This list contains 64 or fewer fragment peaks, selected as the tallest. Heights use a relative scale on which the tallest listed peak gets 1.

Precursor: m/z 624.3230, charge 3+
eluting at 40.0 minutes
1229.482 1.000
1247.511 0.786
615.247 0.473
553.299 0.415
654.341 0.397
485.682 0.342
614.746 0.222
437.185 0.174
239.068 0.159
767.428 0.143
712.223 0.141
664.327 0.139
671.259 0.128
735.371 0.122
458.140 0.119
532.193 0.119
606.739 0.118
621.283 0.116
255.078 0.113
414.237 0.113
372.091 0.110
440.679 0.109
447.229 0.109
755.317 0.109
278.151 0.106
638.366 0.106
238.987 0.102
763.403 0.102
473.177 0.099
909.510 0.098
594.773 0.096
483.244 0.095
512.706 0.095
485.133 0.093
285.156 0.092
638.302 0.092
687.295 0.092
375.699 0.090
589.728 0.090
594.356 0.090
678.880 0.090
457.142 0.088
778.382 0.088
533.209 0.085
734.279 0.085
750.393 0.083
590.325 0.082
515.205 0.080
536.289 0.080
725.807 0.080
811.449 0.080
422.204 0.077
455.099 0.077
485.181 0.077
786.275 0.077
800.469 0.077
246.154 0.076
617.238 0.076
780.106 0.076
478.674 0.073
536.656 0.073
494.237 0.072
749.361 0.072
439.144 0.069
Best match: ASYGELAQAAAALTPPDPK
Conf.: probable, 90%
Modifications: none | Molecular formula: C83H131N21O28 | Monoisotopic mass: 1869.9472 Da | Error: -0.0 ppm | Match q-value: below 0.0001 | From protein: Membrane-bound aldehyde dehydrogenase, large subunit (CCNA_02352, A0A0H3CA84) | Residues: 159-177 | Protein's organism: Caulobacter vibrioides | Precursor neutral mass: 1869.947 Da
Ions assigned: y7-NH3++ at 375.70; y5+ at 553.30; y12++ at 590.33; b6+ at 621.28; y6+ at 654.34; y7-NH3+ at 750.39; y7+ at 767.43; y9+ at 909.51

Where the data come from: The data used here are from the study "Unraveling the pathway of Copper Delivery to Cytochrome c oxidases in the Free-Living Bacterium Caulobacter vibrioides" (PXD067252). The biological source of the sample is Caulobacter vibrioides NA1000. Recorded for this sample: strain: NA1000; material: whole cells. Digested with trypsin. Instrument | timsTOF Pro.